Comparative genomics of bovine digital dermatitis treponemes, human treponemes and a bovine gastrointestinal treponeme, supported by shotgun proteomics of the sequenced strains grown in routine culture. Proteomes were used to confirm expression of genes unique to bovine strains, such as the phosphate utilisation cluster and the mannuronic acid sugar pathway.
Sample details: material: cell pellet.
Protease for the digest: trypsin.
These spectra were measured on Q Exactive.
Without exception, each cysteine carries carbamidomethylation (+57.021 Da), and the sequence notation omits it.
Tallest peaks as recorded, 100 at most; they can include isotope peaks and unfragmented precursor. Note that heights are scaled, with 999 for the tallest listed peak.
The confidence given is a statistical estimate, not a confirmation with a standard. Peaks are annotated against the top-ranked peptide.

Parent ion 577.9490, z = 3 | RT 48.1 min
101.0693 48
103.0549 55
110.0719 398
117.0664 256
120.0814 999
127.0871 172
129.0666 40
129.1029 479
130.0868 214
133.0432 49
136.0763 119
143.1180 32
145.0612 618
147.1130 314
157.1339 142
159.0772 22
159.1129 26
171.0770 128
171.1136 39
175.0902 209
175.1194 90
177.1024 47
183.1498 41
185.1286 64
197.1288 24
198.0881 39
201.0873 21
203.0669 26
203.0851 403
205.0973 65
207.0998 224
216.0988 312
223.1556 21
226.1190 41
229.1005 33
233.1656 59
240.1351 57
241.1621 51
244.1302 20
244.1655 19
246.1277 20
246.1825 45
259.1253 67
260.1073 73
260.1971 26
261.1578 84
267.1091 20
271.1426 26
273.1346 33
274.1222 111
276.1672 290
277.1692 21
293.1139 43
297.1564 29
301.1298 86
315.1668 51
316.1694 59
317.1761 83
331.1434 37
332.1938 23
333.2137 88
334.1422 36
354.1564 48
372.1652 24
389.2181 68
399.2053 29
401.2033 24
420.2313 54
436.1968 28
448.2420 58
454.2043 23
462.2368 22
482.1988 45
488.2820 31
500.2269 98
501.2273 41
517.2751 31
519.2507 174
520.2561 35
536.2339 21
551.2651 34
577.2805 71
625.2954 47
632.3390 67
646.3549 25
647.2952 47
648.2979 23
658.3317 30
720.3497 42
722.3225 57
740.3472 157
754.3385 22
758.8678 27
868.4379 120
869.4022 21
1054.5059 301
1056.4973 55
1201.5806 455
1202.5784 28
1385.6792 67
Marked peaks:
147.1130	y1
246.1825	y2
333.2137	y3
448.2420	y4
740.3472	y6
868.4379	y7
1054.5059	y9
1201.5806	y10
1385.6792	y12
758.8678	y13++
145.0612	b2
216.0988	b3
129.1029	y1-H2O
130.0868	y1-NH3
519.2507	y9-NH3++
198.0881	b3-H2O
117.0664	a2
129.0666	int(GA)
157.1339	int(AL-CO)
175.0902	int(AM-CO)
177.1024	int(FG-CO)
185.1286	int(AL)
203.0669	int(DS)
203.0851	int(AM)
205.0973	int(FG)
233.1656	int(LF-CO)
260.1073	int(GAM)
261.1578	int(LF)
274.1222	int(AMA)
293.1139	int(YE)
297.1564	int(GEK-H2O)
315.1668	int(GEK)
316.1694	int(MAL)
331.1434	int(GAMA)
334.1422	int(FGE)
389.2181	int(ALFG)
462.2368	int(FGEK)
536.2339	int(KYED)
120.0814	immonium F
136.0763	immonium Y
1202.5784	y10 M+1
Top hit: SGAMALFGEKYEDSVK
Assignment confidence: secure
Chemical formula: C76H118N18O26S | Mass error: +3.8 ppm | Explained intensity: 66% | Bonds covered: 11 of 15 | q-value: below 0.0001 | Source protein: Alanine--tRNA ligase (alaS, A0A0B7GYM9) | Position in protein: 538-553 | Precursor neutral mass: 1730.825 Da | Stretches of unproven order: S1-G2, A5-L6, G8-E9, Y11-E12
Probably mixed in: HYAQFESSFLGADTR (3+, m/z 576.94): y1 175.1194, y2 276.1672, b2 301.1298, b3 372.1652, b4 500.2269, y6 632.3390, b5 647.2952